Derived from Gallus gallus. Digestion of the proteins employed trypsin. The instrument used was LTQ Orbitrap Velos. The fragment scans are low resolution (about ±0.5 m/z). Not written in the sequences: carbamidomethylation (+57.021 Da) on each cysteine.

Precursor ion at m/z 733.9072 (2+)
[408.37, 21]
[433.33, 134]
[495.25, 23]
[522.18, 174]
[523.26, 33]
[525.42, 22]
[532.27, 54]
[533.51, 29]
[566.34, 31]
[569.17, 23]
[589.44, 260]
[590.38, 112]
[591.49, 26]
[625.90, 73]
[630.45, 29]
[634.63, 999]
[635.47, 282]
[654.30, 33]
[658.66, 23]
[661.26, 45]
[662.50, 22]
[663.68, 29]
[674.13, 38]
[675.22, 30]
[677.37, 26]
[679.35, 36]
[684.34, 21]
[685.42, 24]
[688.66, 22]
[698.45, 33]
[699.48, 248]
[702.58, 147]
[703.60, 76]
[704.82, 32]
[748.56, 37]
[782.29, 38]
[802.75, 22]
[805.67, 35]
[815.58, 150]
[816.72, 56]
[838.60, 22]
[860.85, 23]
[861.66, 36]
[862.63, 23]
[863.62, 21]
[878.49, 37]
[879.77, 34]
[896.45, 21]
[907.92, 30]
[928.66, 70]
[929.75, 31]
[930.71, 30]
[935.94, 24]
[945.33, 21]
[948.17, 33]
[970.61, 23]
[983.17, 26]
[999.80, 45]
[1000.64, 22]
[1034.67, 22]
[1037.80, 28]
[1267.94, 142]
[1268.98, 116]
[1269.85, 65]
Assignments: 433.33 (y5) | 532.27 (y6 +V) | 589.44 (y7 +G) | 702.58 (y8 +L) | 815.58 (y9 +L) | 928.66 (y10 +L) | 999.80 (y11 +A) | 1267.94 (y14 +PGN) | 634.63 (y14++) | 878.49 (b9) | 1034.67 (b11 +GV) | 685.42 (y8-NH3) | 522.18 (b6-NH3) | 748.56 (b8-NH3) | 861.66 (b9-NH3) | 523.26 (b6-NH3 iso1) | 590.38 (y7 iso1) | 703.60 (y8 iso1) | 816.72 (y9 iso1) | 862.63 (b9-NH3 iso1) | 929.75 (y10 iso1) | 1000.64 (y11 iso1) | 1268.98 (y14 iso1)
Sequences that fit:
1. QAPGNALLLGVGGSGR, very high
Mods: none; Chemical formula: C62H107N21O20; Precursor error: -0.2 ppm; Matched intensity: 62%; Protein: Dynein axonemal heavy chain 1 (DNAH1, A0A8V1A4F4); Residues: 2535-2550; Species: Gallus gallus; Residues whose order the peaks leave open: Q1-A2, P3-N5, G12-R16